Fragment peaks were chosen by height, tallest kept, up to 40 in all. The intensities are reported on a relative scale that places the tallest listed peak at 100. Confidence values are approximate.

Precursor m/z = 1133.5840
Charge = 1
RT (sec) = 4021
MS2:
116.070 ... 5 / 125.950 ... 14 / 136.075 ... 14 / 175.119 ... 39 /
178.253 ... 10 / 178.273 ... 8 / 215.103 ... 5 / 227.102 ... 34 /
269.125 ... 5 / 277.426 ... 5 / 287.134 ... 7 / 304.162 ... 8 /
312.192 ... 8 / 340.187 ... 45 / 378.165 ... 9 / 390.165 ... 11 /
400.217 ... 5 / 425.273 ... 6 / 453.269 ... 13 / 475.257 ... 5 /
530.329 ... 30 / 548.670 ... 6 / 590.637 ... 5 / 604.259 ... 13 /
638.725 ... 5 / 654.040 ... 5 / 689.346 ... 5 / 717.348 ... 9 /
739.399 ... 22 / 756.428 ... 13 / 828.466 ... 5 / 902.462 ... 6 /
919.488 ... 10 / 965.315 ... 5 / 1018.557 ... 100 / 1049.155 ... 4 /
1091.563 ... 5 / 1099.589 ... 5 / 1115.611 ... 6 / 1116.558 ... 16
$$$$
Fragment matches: y1 +R = 175.119, y2 +E = 304.162, y4 +II = 530.329, y6 +PE = 756.428, y7 +Y = 919.488, y8 +V = 1018.557, b2 +DV = 215.103, b3 +Y = 378.165, b5 +PE = 604.259, b6 +I = 717.348, y6-NH3 = 739.399, y7-NH3 = 902.462, a6 = 689.346, p-NH3 = 1116.558, internal PE = 227.102, internal PEI = 340.187, internal YPE = 390.165, internal PEII = 453.269, immonium Y = 136.075
Putative peptide: DVYPEIIER 99%
Mods: none
Elemental formula: C51H80N12O17
Error: +0.3 ppm
Neutral mass: 1132.577 Da

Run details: Sample source (organism): Homo sapiens. Sample conditions: clinical group: acute myeloid leukemia; extract: HLA-bound peptides (immunoprecipitation). No enzymatic digestion preceded the measurement of these peptides. Spectra were acquired by HCD fragmentation.